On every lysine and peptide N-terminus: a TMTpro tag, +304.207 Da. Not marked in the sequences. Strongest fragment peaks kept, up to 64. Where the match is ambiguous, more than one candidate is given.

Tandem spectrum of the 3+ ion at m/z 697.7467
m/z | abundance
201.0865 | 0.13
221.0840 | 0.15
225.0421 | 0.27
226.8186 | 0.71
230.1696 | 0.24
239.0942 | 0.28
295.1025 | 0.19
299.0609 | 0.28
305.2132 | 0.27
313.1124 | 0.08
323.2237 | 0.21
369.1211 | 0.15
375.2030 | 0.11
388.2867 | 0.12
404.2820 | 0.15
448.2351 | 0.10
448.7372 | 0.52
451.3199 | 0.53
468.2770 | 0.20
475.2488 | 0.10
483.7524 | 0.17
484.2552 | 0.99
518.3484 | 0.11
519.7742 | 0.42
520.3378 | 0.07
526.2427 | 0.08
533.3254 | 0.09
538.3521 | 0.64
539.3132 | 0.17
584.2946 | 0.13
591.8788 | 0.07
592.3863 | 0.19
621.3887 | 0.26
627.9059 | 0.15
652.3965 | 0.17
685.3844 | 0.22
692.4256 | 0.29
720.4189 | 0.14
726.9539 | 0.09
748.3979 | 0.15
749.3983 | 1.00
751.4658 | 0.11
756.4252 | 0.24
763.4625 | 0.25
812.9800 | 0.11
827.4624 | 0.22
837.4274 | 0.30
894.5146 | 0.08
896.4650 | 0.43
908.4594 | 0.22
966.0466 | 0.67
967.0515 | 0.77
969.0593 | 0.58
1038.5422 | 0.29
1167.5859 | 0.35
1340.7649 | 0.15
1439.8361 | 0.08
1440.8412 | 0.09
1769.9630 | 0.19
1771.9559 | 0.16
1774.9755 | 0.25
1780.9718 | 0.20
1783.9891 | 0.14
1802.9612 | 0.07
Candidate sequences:
#1 YAIVKAPTIYMGR	0.90
Modified residues: only the fixed ones
Formula: C85[13C]14H161N19[15N]4O23S
Share of listed intensity explained: 15%
Source protein: Uncharacterized protein (Bd2778, Q6MJJ9)
Species: Bdellovibrio bacteriovorus
Order not fixed by the main ion series: P7-T8, Y10-R13
Labelled peaks: cleaved tag at 305.21, b(1) at 468.28, y(4) at 526.24, b(2) at 539.31, b(5)²⁺ at 592.39, b(6)²⁺ at 627.91, b(3) at 652.40, y(10)²⁺ at 720.42, b(8)²⁺ at 726.95, b(4) at 751.47, y(7) at 837.43, y(8) at 908.46, y(9) at 1340.76, y(10) at 1439.84, y(10) isotope at 1440.84
Looks chimeric with: VETDFAAEVAAM(ox)SK (3+), giving y(1) at 451.32, b(2) at 533.33, y(2) at 538.35, y(3) at 685.38, b(4) at 749.40, y(4) at 756.43, y(5) at 827.46, b(5) at 896.47, b(7) at 1038.54, b(8) at 1167.59

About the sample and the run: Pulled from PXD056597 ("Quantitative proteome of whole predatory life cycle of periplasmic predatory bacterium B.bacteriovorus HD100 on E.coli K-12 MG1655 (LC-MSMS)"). The specimen is from Bdellovibrio bacteriovorus HD100. The protease used was trypsin. MS/MS acquired on Orbitrap Fusion Lumos.